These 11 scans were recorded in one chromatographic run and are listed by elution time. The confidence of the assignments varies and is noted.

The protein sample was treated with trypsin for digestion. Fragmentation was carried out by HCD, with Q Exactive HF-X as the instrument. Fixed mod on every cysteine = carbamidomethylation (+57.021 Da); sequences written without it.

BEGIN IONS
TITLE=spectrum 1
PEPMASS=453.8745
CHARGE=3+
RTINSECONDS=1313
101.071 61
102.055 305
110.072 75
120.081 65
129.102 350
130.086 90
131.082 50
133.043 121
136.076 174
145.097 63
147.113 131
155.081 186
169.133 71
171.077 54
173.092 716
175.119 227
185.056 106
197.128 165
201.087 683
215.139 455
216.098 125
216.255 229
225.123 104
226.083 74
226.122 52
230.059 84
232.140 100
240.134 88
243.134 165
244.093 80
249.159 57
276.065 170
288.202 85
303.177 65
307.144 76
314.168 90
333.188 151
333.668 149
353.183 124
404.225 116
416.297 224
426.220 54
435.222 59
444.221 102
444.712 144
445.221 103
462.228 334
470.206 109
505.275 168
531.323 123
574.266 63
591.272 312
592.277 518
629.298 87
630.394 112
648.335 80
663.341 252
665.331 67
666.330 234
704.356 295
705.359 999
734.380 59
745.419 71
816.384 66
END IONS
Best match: TGRYNLCAEM(+15.99)K isolated at M+1
Confidence: 40%
Other candidates: n/a
Peak annotations: imm(E) 102.055 | y1-H2O 129.102 | y1-NH3 130.086 | a2 131.082 | imm(C(cam)) 133.043 | imm(Y) 136.076 | y1 147.113 | b6++ 353.183 | b5-H2O 574.266 | b5 592.277 | b6 705.359

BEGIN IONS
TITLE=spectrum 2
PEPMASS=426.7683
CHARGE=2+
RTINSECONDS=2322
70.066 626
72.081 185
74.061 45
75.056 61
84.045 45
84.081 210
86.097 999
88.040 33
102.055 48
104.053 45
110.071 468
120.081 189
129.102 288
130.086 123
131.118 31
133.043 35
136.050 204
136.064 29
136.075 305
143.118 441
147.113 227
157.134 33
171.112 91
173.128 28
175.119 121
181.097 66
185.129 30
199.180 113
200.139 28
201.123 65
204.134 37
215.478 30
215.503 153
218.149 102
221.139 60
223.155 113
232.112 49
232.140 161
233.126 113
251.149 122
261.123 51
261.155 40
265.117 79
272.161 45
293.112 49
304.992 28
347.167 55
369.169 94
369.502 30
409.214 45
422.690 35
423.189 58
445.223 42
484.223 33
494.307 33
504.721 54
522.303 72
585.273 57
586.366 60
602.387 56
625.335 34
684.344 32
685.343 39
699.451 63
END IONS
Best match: HLSALIAK
Confidence: 75%
Other candidates: n/a
Peak annotations: imm(K-NH3) 84.081 | imm(L/I) 86.097 | imm(H) 110.071 | y1-H2O 129.102 | y1-NH3 130.086 | y1 147.113 | y2-H2O 200.139 | y2-NH3 201.123 | y2 218.149 | a2 223.155 | b2 251.149 | int. LSA 272.161 | b4 409.214 | a5 494.307 | b5 522.303 | y6 602.387

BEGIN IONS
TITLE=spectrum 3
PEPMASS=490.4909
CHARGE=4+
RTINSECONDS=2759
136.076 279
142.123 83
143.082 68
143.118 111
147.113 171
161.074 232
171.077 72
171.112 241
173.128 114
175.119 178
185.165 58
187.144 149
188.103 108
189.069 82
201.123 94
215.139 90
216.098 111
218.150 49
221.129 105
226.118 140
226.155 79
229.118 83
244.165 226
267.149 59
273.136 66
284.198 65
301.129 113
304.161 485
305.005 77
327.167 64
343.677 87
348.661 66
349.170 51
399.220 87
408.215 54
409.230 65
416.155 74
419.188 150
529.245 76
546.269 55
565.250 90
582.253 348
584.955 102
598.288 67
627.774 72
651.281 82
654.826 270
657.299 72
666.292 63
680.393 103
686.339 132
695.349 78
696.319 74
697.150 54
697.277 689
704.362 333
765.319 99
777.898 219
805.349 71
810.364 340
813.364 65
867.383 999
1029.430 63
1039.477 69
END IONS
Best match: GMNTFVLRPHCGEAGSPK isolated at M+1
Confidence: 98%
Other candidates: n/a
Calculated mass: 1956.9298 Da
Peak annotations: y1 147.113 | a2 161.074 | b2 189.069 | int. AGS 216.098 | y5-H2O++ 221.129 | y2-H2O 226.155 | y2 244.165 | y11++ 598.288 | y12++ 654.826 | y13-H2O++ 695.349 | y13++ 704.362 | y14++ 777.898 | y8 805.349

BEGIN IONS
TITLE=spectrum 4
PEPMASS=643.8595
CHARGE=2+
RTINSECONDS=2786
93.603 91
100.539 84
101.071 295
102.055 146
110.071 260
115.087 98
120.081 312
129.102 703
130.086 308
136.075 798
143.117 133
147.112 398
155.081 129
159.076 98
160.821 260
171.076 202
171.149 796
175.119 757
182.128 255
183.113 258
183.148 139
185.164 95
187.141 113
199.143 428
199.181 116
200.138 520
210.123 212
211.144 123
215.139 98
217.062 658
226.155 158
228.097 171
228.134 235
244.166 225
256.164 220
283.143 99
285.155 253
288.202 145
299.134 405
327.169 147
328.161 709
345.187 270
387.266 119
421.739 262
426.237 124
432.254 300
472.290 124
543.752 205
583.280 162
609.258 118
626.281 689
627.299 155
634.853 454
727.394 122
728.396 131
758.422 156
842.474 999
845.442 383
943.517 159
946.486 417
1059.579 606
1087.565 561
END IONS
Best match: VVGSTPSSVSPLR isolated at M+1
Confidence: 99%
Other candidates: n/a
Calculated mass: 1284.7038 Da
Peak annotations: a2 171.149 | y1 175.119 | b2 199.143 | b3 256.164 | y2 288.202 | y8++ 421.739 | b5-H2O 426.237 | y4 472.290 | p-NH3++ 634.853 | y7-NH3 728.396 | y8 842.474 | y9 943.517 | y11 1087.565

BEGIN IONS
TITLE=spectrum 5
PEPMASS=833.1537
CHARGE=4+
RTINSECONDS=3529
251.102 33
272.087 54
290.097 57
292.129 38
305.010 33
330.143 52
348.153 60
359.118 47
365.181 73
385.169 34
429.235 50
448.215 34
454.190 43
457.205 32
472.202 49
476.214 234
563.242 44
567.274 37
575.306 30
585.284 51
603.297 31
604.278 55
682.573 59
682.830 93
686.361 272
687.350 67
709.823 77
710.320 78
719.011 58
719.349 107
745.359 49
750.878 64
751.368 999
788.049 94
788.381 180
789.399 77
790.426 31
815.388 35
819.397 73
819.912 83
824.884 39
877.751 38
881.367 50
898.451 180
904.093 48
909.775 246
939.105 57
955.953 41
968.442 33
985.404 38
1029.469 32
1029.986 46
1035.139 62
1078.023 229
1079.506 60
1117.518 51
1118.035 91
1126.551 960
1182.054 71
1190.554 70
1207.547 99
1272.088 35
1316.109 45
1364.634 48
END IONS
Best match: unidentified

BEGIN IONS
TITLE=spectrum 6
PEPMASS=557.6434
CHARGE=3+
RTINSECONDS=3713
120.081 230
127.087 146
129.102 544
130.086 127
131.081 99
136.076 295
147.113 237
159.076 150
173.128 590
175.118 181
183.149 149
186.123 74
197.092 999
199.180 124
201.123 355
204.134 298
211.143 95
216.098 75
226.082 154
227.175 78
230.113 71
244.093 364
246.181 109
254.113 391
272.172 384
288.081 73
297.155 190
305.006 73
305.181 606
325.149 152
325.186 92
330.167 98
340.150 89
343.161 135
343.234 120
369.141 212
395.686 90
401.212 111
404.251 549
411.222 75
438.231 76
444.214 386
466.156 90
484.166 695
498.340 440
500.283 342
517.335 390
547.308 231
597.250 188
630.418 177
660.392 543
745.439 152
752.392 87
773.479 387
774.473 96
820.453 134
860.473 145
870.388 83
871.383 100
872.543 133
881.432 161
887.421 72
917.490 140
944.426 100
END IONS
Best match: HRPDLFDYKPLLR isolated at M+1
Confidence: 20%
Other candidates: LSKGNDGNITKNGKPK [10%]
Different peptides fit this precursor.
Peak annotations, taking the likeliest candidate: imm(F) 120.081 | imm(Y) 136.076 | y1 175.118 | y4 498.340 | b7 881.432

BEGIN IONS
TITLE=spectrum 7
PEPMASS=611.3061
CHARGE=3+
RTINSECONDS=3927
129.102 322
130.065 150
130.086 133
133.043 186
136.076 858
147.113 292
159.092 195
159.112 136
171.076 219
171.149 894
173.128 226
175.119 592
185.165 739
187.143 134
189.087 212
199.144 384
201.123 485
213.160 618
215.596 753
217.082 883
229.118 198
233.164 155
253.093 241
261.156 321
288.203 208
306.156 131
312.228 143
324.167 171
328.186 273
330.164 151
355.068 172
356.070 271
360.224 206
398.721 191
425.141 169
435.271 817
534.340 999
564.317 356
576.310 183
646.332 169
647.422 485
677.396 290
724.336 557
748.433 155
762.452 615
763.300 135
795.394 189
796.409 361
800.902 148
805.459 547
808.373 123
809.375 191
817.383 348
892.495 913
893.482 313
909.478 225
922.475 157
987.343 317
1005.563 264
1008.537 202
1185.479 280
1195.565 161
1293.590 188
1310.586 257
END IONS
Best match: VVSVHDGDTCDLVFVR(+14.02)
Confidence: 40%
Other candidates: n/a
Peak annotations: imm(C(cam)) 133.043 | a2 171.149 | b2 199.144 | y2 288.203 | int. SVH-H2O 306.156 | int. SVH 324.167 | int. DLV 328.186 | int. LVF 360.224 | int. HDGD 425.141 | y3 435.271 | y4 534.340 | y5 647.422 | y12++ 724.336 | y6 762.452 | y14-H2O++ 808.373 | b8 809.375 | y14++ 817.383 | y7 922.475 | b11 1185.479 | y10 1195.565 | y11-NH3 1293.590 | y11 1310.586

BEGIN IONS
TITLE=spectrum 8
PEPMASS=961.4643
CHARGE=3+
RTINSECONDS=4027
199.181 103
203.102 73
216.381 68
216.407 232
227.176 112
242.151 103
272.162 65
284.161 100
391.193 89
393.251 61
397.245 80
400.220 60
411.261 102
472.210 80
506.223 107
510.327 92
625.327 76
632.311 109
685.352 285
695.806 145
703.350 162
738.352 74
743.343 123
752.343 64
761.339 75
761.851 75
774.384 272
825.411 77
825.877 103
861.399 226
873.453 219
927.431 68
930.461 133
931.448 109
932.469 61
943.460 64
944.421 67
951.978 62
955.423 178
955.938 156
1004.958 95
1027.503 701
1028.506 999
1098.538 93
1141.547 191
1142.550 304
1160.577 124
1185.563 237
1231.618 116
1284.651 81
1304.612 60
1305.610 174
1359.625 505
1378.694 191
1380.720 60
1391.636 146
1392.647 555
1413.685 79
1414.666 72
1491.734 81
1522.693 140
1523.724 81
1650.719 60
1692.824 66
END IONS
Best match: LSHDNDAEVAHNSIFAMGVVAAGTNNAR isolated at M+1
Confidence: 90%
Other candidates: n/a
Calculated mass: 2880.3573 Da
Peak annotations: int. VAA 242.151 | y6 632.311 | b13++ 695.806 | y7 703.350 | b14-H2O++ 743.343 | b14++ 752.343 | y8 774.384 | b15++ 825.877 | b16++ 861.399 | y9 873.453 | b18++ 955.423 | b19++ 1004.958 | y12 1160.577 | y13 1231.618 | y14 1378.694 | b15 1650.719 | y17 1692.824

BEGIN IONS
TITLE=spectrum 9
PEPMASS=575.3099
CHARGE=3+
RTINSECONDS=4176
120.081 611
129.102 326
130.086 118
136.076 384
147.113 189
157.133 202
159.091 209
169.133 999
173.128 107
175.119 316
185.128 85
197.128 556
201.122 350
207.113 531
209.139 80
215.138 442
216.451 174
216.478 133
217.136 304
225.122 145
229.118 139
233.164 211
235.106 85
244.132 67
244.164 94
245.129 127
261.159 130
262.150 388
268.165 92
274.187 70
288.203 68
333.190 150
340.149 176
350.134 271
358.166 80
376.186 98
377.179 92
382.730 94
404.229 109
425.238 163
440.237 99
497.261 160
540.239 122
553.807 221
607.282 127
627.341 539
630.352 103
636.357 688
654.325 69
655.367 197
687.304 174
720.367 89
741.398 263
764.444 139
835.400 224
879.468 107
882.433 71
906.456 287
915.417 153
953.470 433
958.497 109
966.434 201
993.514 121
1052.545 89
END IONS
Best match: ELDIFLNDKPVQHR
Confidence: 99%
Other candidates: n/a
Calculated mass: 1722.9053 Da | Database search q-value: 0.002 | Specificity: one end was not made by the enzyme
Peak annotations: imm(F) 120.081 | y1 175.119 | a2 215.138 | b2-H2O 225.122 | b3-H2O 340.149 | b3 358.166 | int. DIF 376.186 | y6++ 382.730 | y3 440.237 | y8++ 497.261 | y9++ 553.807 | y10++ 627.341 | y5 636.357 | y12++ 741.398 | y6 764.444 | y7 879.468 | y8 993.514

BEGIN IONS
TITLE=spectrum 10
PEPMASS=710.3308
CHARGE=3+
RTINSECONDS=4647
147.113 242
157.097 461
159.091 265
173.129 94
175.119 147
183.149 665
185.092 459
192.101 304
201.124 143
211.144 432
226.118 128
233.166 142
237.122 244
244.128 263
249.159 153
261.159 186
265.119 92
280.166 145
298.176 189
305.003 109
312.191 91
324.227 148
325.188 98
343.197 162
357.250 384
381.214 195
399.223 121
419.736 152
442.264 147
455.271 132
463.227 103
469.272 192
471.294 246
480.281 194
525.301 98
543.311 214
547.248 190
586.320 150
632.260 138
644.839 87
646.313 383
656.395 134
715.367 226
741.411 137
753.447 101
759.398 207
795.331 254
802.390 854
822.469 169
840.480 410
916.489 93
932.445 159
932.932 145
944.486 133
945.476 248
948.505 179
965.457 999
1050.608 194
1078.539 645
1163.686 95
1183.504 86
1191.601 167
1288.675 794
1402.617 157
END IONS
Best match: YPQNEYPYQWLVEENR isolated at M+1
Confidence: 90%
Other candidates: n/a
Calculated mass: 2126.9698 Da
Peak annotations: imm(W) 159.091 | y1 175.119 | y4-H2O++ 265.119 | y4 547.248 | b5 632.260 | y5 646.313 | y6 759.398 | b6 795.331 | y7 945.476 | b9 1183.504

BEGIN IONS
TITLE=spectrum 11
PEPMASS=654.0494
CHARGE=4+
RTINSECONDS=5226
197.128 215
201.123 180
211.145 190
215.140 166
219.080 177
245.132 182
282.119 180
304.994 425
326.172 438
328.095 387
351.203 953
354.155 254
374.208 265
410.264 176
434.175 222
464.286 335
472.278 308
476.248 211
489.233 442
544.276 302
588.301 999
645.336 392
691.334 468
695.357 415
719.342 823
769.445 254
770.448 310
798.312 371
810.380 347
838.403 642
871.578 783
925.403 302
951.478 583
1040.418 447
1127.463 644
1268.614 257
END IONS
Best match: SGHPTSCASM(+15.99)AEIMSVLFFHTMR
Confidence: 55%
Other candidates: SGHPTSCASMAEIM(+15.99)SVLFFHTMR [35%]
Same sequence; the site is what is uncertain.
Peak annotations, taking the likeliest candidate: b3 282.119 | b9-H2O++ 434.175 | y7++ 476.248 | y4 544.276 | y5 691.334 | b8 798.312 | y6 838.403 | y7 951.478 | y10 1268.614